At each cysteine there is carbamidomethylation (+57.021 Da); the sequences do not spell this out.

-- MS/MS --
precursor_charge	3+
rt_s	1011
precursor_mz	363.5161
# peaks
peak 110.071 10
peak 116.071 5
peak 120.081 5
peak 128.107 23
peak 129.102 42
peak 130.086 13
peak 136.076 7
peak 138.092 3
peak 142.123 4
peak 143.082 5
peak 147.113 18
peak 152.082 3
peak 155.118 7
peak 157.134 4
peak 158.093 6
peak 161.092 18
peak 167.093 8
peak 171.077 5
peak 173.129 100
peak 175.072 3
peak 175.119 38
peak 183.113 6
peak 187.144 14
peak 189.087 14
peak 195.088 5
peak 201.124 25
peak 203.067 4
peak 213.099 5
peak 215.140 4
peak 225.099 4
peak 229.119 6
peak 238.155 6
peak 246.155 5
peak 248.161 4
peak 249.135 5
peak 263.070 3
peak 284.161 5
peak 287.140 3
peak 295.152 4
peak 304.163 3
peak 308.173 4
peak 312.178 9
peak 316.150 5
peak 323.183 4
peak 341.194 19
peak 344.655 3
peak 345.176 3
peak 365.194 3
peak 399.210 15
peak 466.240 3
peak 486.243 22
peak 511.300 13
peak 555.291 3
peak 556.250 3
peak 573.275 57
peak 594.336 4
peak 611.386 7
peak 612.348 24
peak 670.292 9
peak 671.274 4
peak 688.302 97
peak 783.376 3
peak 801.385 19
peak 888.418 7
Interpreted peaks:
  110.071 imm H
  158.093 y1-17
  161.092 int(TS-28)
  171.077 int(TS-18)
  173.129 a2
  175.072 int(SS)
  175.119 y1
  183.113 b2-18
  189.087 int(TS)
  201.124 b2
  203.067 int(DS)
  225.099 int(SH)
  229.119 int(LD)
  287.140 y5^2+
  295.152 y2-17
  312.178 y2
  316.150 int(SLD)
  344.655 y6^2+
  399.210 y3
  486.243 y4
  556.250 y5-17
  573.275 y5
  670.292 y6-18
  671.274 y6-17
  688.302 y6
  783.376 y7-18
  801.385 y7
  888.418 y8
Rank 1: VTSLDSSSHR (prob. 99%)
Elemental formula: C43H73N15O18 | Mass error: +0.6 ppm | Cleavages seen: 8 of 9 | Protein match: Ryanodine receptor 2 (RYR2, Q92736) | Residues: 4544-4553 | Taxon: Homo sapiens | Neutral mass: 1087.526 Da

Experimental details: The sample originates from Homo sapiens. Proteolysis was carried out with trypsin. Fragmentation type: HCD.